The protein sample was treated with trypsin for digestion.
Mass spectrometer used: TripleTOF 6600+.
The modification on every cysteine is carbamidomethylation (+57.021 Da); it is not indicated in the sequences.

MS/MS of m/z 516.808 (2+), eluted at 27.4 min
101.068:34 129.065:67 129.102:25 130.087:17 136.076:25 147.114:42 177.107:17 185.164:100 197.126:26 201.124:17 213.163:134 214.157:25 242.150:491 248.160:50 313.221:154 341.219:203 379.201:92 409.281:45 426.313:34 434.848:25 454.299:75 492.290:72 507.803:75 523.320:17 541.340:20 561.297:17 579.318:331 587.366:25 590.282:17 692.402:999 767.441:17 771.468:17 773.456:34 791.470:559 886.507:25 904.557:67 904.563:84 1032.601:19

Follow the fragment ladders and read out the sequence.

At charge 2+, a precursor m/z of 516.808 gives a neutral mass of 1031.601 Da.

Start at 19.018 (water plus a proton) and follow the y series from the C-terminus:
y1 147.114: +128.096 = K
y2 248.160: +101.046 = T
y3 379.201: +131.041 = M
y4 492.290: +113.089 = L/I
y5 579.318: +87.028 = S
y6 692.402: +113.084 = L/I
y7 791.470: +99.068 = V
y8 904.557: +113.087 = L/I
Step from the last y ion to MH+: 128.05 = tentatively Q, or A + G, order unknown

Starting from a proton (1.007), the b series reads from the N-terminus:
b(n) 129.065: +128.058 = tentatively Q, or A + G, order unknown
b(n) 242.150: +113.085 = L/I
b(n) 341.219: +99.069 = V
b(n) 454.299: +113.080 = L/I
b(n) 541.340: +87.041 = S
b(n) 886.507: +345.167 = an open gap
Step from the last b ion to MH+ less water: 128.09 = K

Putting the steps together: {128.058}LVLSLMTK. This is not a full sequence. Mass does not tell L from I, so L stands for either.

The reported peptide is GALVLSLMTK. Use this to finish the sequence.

- GA: calculated 128.059, observed 128.058
Peptide mass: 1031.605 Da (calculated).

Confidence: 0.99
Peak annotations:
- y1, 147.11
- y2, 248.16
- y3, 379.20
- y4, 492.29
- y5, 579.32
- y6, 692.40
- y7, 791.47
- y8, 904.56
- b2, 129.07
- b3, 242.15
- b4, 341.22
- b5, 454.30
- b6, 541.34
- b9, 886.51
- y1-H2O, 129.10
- y1-NH3, 130.09
- y7-H2O, 773.46
- b6-H2O, 523.32
- b8-H2O, 767.44
- a3, 214.16
- a4, 313.22
- p-H2O++, 507.80
- int. LS, 201.12